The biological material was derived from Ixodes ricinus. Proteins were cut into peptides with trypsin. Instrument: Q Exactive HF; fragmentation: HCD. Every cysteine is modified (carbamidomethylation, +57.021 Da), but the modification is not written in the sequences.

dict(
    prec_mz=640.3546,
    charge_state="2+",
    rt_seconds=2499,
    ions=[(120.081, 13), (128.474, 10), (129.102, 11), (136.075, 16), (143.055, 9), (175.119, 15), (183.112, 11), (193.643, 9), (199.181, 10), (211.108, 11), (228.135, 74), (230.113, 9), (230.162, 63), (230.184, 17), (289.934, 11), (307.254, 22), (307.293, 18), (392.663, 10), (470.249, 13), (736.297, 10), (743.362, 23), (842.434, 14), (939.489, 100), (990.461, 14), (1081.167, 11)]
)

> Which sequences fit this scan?
LNIPVEEVNPR, 0.99

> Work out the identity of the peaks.
175.12 y1, 743.36 y6, 842.43 y7, 939.49 y8, 470.25 y8^2+, 228.14 b2, 211.11 b2-NH3